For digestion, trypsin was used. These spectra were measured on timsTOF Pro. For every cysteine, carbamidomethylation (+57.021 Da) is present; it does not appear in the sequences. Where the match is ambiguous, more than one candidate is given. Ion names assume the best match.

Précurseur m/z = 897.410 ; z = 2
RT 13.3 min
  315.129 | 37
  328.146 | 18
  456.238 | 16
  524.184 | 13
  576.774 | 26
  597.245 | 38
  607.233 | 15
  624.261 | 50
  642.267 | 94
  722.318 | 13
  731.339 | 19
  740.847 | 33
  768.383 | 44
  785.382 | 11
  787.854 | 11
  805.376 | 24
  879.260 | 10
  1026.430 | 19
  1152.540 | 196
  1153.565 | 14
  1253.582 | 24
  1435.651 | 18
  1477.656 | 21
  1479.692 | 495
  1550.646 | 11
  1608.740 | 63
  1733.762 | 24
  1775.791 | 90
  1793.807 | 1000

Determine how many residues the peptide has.
Length: 17 residues.

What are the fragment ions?
456.238 [y4]; 768.383 [y7 +PTN]; 1152.540 [y11]; 576.774 [y11(2+)]; 1253.582 [y12 +T]; 1479.692 [y14 +PE]; 1608.740 [y15 +E]; 315.129 [b3 +ANE]; 642.267 [b6 +PET]; 1026.430 [b10]; 1435.651 [b14]; 1550.646 [b15 +D]; 731.339 [y14-18(2+)]; 524.184 [b5-17]; 624.261 [b6-18]; 1793.807 [precursor]; 328.146 [internal PET]

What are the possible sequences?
{"ANEPETPSAEPTNPDPK": "99%"}

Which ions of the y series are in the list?
y4, y7, y11, y12, y14 and y15.